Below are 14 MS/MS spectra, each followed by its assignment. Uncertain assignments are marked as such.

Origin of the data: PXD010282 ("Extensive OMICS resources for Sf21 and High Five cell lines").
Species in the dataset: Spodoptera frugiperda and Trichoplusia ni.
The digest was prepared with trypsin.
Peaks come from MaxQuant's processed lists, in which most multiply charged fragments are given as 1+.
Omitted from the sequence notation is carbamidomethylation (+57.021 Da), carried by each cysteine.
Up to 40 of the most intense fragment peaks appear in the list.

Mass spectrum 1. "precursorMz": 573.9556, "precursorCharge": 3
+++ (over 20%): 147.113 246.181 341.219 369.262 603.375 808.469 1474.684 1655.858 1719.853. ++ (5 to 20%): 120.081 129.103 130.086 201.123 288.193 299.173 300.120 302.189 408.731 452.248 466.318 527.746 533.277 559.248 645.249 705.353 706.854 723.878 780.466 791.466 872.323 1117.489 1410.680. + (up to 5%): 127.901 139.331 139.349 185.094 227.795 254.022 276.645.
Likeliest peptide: RLVPHPN[Deamidated]SYFM[Oxidation]DVK
Estimated probability: 85%
Next best: anything else (15%)
Backbone bonds with an ion: 6 of 13 | Taxon: Spodoptera frugiperda
Peak annotations: 147.113 -> y1 +K; 246.181 -> y2 +V; 1117.489 -> y9; 559.248 -> y9(2+); 369.262 -> b3 +RLV; 466.318 -> b4 +P; 603.375 -> b5 +H; 302.189 -> b5(2+); 533.277 -> b9(2+); 1474.684 -> b12 +FM[Oxidation]D; 129.103 -> y1-H2O; 130.086 -> y1-NH3; 1410.680 -> b12-CH4SO; 1719.853 -> precursor; 300.120 -> int(PN[Deamidated]S); 120.081 -> immonium F

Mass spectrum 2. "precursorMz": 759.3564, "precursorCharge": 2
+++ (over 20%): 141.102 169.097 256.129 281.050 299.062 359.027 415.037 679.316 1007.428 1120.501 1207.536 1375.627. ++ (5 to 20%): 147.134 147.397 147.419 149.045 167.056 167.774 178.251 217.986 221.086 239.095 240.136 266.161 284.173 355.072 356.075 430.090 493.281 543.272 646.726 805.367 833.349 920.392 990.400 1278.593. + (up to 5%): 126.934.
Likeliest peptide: AAPASLSDFDMQHK
Estimated probability: 99%
Backbone bonds with an ion: 9 of 13 | Taxon: Trichoplusia ni
Peak annotations: 284.173 -> y2 +HK; 543.272 -> y4 +MQ; 805.367 -> y6 +FD; 920.392 -> y7 +D; 1007.428 -> y8 +S; 1120.501 -> y9 +L; 1207.536 -> y10 +S; 1278.593 -> y11 +A; 1375.627 -> y12 +P; 240.136 -> b3 +AAP; 266.161 -> y2-H2O; 990.400 -> y8-NH3; 679.316 -> y12-H2O(2+); 493.281 -> b6-H2O; 141.102 -> int(AP-CO); 169.097 -> int(AP); 256.129 -> int(PAS)

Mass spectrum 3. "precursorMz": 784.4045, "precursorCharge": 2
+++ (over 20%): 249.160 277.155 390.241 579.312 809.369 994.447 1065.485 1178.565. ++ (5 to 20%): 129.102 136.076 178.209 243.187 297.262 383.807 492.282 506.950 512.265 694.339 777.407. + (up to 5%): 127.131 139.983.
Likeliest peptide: LYILAGQN[Deamidated]DSPTFK
Estimated probability: 99%
Backbone bonds with an ion: 8 of 13 | Taxon: Trichoplusia ni
Peak annotations: 492.282 -> y4; 579.312 -> y5 +S; 694.339 -> y6 +D; 809.369 -> y7 +N[Deamidated]; 994.447 -> y9 +GQ; 1065.485 -> y10 +A; 1178.565 -> y11 +L; 277.155 -> b2 +LY; 390.241 -> b3 +I; 129.102 -> y1-H2O; 249.160 -> a2; 136.076 -> immonium Y

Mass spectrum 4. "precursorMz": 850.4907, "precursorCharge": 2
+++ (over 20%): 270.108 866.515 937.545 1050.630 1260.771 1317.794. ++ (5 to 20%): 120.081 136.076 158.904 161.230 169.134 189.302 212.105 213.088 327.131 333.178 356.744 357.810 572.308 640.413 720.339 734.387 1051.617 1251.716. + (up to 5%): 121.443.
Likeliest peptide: GPDLGPLLAPELRPLAA
Estimated probability: 90%
Backbone bonds with an ion: 7 of 16 | Taxon: Trichoplusia ni
Peak annotations: 640.413 -> y6; 866.515 -> y8 +PE; 937.545 -> y9 +A; 1050.630 -> y10 +L; 1260.771 -> y12 +PL; 1317.794 -> y13 +G; 270.108 -> b3 +GPD; 213.088 -> int(PD)

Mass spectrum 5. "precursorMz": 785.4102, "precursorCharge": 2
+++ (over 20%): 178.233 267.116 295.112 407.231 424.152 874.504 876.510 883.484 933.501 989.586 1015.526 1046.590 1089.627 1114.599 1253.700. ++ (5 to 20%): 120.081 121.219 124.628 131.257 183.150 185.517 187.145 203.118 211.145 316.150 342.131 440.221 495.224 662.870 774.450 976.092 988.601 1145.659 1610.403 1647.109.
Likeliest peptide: M[Oxidation]FEVLADVLQPYK selected as M+1
Estimated probability: 65%
Next best: anything else (35%)
Peak annotations: 407.231 -> y3 +PYK; 933.501 -> y8; 1046.590 -> y9 +L; 1145.659 -> y10 +V; 295.112 -> b2 +M[Oxidation]F; 424.152 -> b3 +E; 267.116 -> a2; 120.081 -> immonium F

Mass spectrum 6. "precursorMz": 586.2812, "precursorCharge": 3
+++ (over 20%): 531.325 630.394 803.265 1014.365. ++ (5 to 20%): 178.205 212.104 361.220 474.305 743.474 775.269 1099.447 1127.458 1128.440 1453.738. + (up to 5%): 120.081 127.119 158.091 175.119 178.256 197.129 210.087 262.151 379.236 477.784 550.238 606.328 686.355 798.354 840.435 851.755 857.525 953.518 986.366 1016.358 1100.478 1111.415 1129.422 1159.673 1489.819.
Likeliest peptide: DGMNESFPNLVGLVSR + a sodium ion in place of a proton (+21.982 Da) (site open)
Estimated probability: 90%
Taxon: Trichoplusia ni
Peak annotations: 175.119 -> y1 +R; 262.151 -> y2 +S; 361.220 -> y3 +V; 474.305 -> y4 +L; 531.325 -> y5 +G; 630.394 -> y6 +V; 743.474 -> y7 +L; 857.525 -> y8 +N; 477.784 -> y9(2+) +P; 1453.738 -> y13; 803.265 -> b7; 1014.365 -> b9 +PN; 1127.458 -> b10 +L; 158.091 -> y1-NH3; 775.269 -> a7; 986.366 -> a9; 1099.447 -> a10; 212.104 -> int(PN); 120.081 -> immonium F

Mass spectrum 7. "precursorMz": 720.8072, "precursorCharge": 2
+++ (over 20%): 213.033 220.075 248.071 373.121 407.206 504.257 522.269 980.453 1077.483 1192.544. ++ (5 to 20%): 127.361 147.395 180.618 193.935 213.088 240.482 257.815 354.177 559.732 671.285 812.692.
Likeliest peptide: SCPDCGLQPAHTP selected as M+1
Estimated probability: 85%
Next best: anything else (15%)
Backbone bonds with an ion: 4 of 12
Peak annotations: 354.177 -> y3 +HTP; 522.269 -> y5 +PA; 980.453 -> y9; 1192.544 -> y11 +PD; 248.071 -> b2 +SC; 407.206 -> y4-H2O; 504.257 -> y5-H2O; 1077.483 -> y10-H2O; 220.075 -> a2; 213.088 -> int(PD); 373.121 -> int(CPD); 671.285 -> int(PDCGLQ)

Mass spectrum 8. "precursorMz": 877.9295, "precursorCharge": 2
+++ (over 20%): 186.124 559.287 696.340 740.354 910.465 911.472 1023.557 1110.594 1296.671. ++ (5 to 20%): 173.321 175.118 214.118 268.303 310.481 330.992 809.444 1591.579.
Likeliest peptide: NVDEWSLTLHPASER selected as M+1
Estimated probability: 99%
Backbone bonds with an ion: 8 of 14 | Taxon: Trichoplusia ni
Peak annotations: 175.118 -> y1 +R; 559.287 -> y5; 696.340 -> y6 +H; 910.465 -> y8 +TL; 1023.557 -> y9 +L; 1110.594 -> y10 +S; 1296.671 -> y11 +W; 214.118 -> b2 +NV; 186.124 -> a2; 911.472 -> y8 isotope

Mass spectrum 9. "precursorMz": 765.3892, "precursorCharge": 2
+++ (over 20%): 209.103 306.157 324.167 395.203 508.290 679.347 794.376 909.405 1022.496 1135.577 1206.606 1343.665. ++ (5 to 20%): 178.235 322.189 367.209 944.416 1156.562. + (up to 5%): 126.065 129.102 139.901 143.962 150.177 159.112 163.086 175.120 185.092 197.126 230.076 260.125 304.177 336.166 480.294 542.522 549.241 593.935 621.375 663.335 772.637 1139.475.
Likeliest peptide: SVHALIN[Deamidated]DFSVGNR
Estimated probability: 99%
Backbone bonds with an ion: 8 of 13
Peak annotations: 175.120 -> y1 +R; 679.347 -> y6; 794.376 -> y7 +D; 909.405 -> y8 +N[Deamidated]; 1022.496 -> y9 +I; 1135.577 -> y10 +L; 1206.606 -> y11 +A; 1343.665 -> y12 +H; 324.167 -> b3 +SVH; 395.203 -> b4 +A; 508.290 -> b5 +L; 621.375 -> b6 +I; 663.335 -> y12-H2O(2+); 306.157 -> b3-H2O; 159.112 -> a2; 367.209 -> a4; 480.294 -> a5; 209.103 -> int(HA); 322.189 -> int(HAL)

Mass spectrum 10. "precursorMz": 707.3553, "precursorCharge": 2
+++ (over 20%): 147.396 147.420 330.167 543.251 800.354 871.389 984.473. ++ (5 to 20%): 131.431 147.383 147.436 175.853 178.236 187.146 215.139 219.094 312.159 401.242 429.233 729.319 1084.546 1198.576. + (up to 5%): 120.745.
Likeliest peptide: LTDVIAAADHGDSK selected as M+1
Estimated probability: 99%
Backbone bonds with an ion: 7 of 13 | Taxon: Trichoplusia ni
Peak annotations: 543.251 -> y5; 729.319 -> y7 +AD; 800.354 -> y8 +A; 871.389 -> y9 +A; 984.473 -> y10 +I; 1198.576 -> y12 +DV; 215.139 -> b2 +LT; 330.167 -> b3 +D; 429.233 -> b4 +V; 312.159 -> b3-H2O; 187.146 -> a2; 401.242 -> a4

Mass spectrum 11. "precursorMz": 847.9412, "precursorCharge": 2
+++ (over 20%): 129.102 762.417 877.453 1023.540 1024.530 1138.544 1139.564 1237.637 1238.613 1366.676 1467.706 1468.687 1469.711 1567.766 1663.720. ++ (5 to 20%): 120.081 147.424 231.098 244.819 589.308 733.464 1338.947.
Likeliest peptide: KVTEVDFNPEFITR
Estimated probability: 90%
Backbone bonds with an ion: 6 of 13 | Taxon: Trichoplusia ni
Peak annotations: 762.417 -> y6; 1023.540 -> y8 +FN; 1138.544 -> y9 +D; 1237.637 -> y10 +V; 1366.676 -> y11 +E; 1467.706 -> y12 +T; 231.098 -> int(TE); 120.081 -> immonium F

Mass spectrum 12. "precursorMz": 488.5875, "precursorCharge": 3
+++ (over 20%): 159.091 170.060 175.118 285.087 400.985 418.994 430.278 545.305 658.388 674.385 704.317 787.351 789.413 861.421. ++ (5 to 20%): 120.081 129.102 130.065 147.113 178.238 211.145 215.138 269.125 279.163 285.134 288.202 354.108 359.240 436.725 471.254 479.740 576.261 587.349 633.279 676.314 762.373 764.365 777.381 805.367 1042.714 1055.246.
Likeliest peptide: HFSFGGATLDAALR selected as M+1
Estimated probability: 99%
Backbone bonds with an ion: 10 of 13 | Taxon: Trichoplusia ni
Peak annotations: 175.118 -> y1 +R; 288.202 -> y2 +L; 359.240 -> y3 +A; 430.278 -> y4 +A; 545.305 -> y5 +D; 658.388 -> y6 +L; 285.134 -> b2 +HF; 576.261 -> b5 +SFG; 633.279 -> b6 +G; 704.317 -> b7 +A; 805.367 -> b8 +T; 787.351 -> b8-H2O; 120.081 -> immonium F

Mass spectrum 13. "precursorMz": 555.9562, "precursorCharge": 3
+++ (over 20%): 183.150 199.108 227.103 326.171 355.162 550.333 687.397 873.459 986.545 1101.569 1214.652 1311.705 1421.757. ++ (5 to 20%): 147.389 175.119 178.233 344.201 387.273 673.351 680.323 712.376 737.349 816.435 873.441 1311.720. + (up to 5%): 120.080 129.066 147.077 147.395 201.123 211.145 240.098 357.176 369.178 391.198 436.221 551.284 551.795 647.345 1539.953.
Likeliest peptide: PEQPLDIGEHYLVR
Estimated probability: 99%
Backbone bonds with an ion: 11 of 13 | Taxon: Trichoplusia ni
Peak annotations: 175.119 -> y1 +R; 387.273 -> y3 +LV; 550.333 -> y4 +Y; 687.397 -> y5 +H; 344.201 -> y5(2+); 816.435 -> y6 +E; 873.459 -> y7 +G; 986.545 -> y8 +I; 1101.569 -> y9 +D; 551.284 -> y9(2+); 1214.652 -> y10 +L; 1311.705 -> y11 +P; 227.103 -> b2 +PE; 355.162 -> b3 +Q; 680.323 -> b6 +PLD; 647.345 -> y11-H2O(2+); 1421.757 -> y12-H2O; 199.108 -> a2; 183.150 -> int(PL-CO); 211.145 -> int(PL); 326.171 -> int(PLD)

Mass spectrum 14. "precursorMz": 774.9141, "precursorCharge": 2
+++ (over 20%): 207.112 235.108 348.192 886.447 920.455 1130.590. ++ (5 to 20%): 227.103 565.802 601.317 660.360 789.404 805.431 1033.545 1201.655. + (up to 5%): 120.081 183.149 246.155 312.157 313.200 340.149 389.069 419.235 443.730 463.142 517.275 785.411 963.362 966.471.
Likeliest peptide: SFLAPLN[Deamidated]TVEESLK
Estimated probability: 85%
Next best: anything else (15%)
Backbone bonds with an ion: 6 of 13
Peak annotations: 805.431 -> y7; 920.455 -> y8 +N[Deamidated]; 1033.545 -> y9 +L; 517.275 -> y9(2+); 1130.590 -> y10 +P; 565.802 -> y10(2+); 1201.655 -> y11 +A; 601.317 -> y11(2+); 235.108 -> b2 +SF; 348.192 -> b3 +L; 419.235 -> b4 +A; 207.112 -> a2; 120.081 -> immonium F